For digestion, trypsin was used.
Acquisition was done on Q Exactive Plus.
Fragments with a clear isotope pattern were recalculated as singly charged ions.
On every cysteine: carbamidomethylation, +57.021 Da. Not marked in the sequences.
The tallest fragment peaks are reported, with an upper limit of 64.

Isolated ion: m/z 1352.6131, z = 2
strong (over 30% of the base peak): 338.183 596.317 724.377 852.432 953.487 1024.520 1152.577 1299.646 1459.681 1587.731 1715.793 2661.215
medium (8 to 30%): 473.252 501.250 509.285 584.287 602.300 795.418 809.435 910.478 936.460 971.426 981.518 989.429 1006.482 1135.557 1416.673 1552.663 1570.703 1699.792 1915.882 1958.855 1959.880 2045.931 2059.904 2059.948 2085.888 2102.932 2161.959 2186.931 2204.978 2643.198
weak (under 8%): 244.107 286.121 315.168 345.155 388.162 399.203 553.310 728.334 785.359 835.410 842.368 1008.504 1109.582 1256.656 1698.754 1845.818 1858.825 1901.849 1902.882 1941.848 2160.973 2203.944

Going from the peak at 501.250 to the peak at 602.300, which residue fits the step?
The distance between the peaks is 101.050, which fits the residue mass of threonine (T), 101.048.

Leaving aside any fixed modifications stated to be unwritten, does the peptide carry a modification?
Yes. What should be reported: carbamylation on K23.

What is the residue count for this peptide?
Residues: 25.

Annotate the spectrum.
ion	m/z
y2	338.183
y3	509.285
y4	596.317
y5	724.377
y6	795.418
y7	852.432
y8	953.487
y9	1024.520
y10	1152.577
y11	1299.646
y12	1459.681
y13	1587.731
y14	1715.793
y16	1901.849
y17	1958.855
y18	2045.931
y19	2102.932
b4	315.168
b5	501.250
b6	602.300
b11	989.429
b15	1552.663
y7-NH3	835.410
y8-NH3	936.460
y10-NH3	1135.557
y13-NH3	1570.703
y14-NH3	1698.754
y17-NH3	1941.848
y19-NH3	2085.888
y20-NH3	2186.931
b6-H2O	584.287
b8-H2O	728.334
b9-H2O	785.359
b10-H2O	842.368
b11-H2O	971.426
a5	473.252
GW internal	244.107
GWT internal	345.155

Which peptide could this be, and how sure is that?
1. SGIGWTGSGGEQQCFQATGAQSK[Carbamyl]YR - very likely